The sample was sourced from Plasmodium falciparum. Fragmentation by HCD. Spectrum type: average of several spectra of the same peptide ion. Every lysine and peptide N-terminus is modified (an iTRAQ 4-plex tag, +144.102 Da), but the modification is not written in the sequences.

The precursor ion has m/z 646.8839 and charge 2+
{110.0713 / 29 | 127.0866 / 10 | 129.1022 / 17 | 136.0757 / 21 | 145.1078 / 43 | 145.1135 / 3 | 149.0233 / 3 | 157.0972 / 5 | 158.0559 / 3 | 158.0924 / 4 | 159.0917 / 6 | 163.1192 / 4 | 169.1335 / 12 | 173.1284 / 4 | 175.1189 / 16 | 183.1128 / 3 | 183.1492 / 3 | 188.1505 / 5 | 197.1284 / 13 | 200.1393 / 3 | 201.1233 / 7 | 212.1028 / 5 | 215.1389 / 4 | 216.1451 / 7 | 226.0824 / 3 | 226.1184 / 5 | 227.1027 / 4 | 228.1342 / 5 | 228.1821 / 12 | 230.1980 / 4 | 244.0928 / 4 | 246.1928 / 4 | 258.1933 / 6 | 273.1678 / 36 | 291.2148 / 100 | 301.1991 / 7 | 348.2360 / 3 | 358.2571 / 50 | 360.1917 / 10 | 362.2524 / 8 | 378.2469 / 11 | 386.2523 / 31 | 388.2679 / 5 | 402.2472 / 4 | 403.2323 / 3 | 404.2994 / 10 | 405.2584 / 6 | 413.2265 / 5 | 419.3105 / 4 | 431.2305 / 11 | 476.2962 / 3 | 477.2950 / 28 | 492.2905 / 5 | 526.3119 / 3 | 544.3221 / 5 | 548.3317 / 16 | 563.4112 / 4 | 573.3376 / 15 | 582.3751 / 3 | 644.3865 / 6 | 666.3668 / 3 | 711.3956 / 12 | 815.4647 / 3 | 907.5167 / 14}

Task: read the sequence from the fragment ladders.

Precursor m/z 646.8839 at 2+ works out to 1291.753 Da neutral mass.

The y ions, taken from the C-terminus, build up from water plus a proton (19.018):
y1 291.2148: +272.1970 = K(+144.10)
y2 477.2950: +186.0802 = W
y3 548.3317: +71.0367 = A
y4 711.3956: +163.0639 = Y
y6 907.5167: +196.1211 = maybe P + V; order not shown
Between the last y ion and the whole peptide (MH+): 385.24 = maybe L/I + Q, after taking off the terminal +144.10; order not shown

Starting from a proton (1.007), the b series reads from the N-terminus:
b1 216.1451: +215.1378 = A with the terminal +144.10
b2 273.1678: +57.0227 = G
b3 386.2523: +113.0845 = L/I
b5 582.3751: +196.1228 = maybe P + V; order not shown

So far the sequence reads AGL[196.1228 Da]YAWK, with masses in place of the unread parts. Each L may be isoleucine.

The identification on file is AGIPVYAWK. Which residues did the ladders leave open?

196.1228 = PV (calculated 196.121)
Whole peptide: calculated 1291.753 Da, measured 1291.753.

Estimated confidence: firm
Ions assigned: immonium Y at 136.0757 | intact tag at 145.1078 | immonium W at 159.0917 | int(PV-CO) at 169.1335 | a(1) at 188.1505 | int(PV) at 197.1284 | b(1) at 216.1451 | b(2) at 273.1678 | y(1) at 291.2148 | a(3) at 358.2571 | int(PVY) at 360.1917 | b(3) at 386.2523 | int(PVYA) at 431.2305 | y(2) at 477.2950 | y(3) at 548.3317 | b(5) at 582.3751 | y(4) at 711.3956 | y(6) at 907.5167